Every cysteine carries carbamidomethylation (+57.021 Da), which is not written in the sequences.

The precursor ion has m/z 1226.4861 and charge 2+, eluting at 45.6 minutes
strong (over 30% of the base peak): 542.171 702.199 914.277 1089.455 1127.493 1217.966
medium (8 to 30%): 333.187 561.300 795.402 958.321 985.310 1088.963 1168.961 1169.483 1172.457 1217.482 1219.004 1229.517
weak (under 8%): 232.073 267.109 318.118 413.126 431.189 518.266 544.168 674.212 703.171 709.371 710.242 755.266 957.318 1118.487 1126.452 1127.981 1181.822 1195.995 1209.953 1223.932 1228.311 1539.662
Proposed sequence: DCHECPDAPQCGTESFLDASR
Match confidence: 0.99
Formula: C97H146N30O39S3; Precursor mass error: +2.1 ppm; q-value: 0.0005; Measured neutral mass: 2450.958 Da; Residues whose order the peaks leave open: P6-D7, P9-E14, S15-F16, L17-D18, A19-R21
Peaks accounted for:
* 267.109 = HE internal
* 333.187 = y3
* 413.126 = b3
* 431.189 = y4-NH3
* 542.171 = b4
* 561.300 = y5
* 702.199 = b5
* 795.402 = y7
* 914.277 = b7
* 957.318 = a8
* 985.310 = b8
* 1088.963 = y19++
* 1168.961 = y20++
* 1217.482 = prec-H2O++
* 1217.966 = prec-NH3++

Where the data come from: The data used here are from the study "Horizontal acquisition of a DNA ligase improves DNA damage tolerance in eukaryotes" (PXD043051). In terms of species, the sample is from Adineta vaga. The digest was prepared with trypsin. For these measurements the instrument was timsTOF Pro.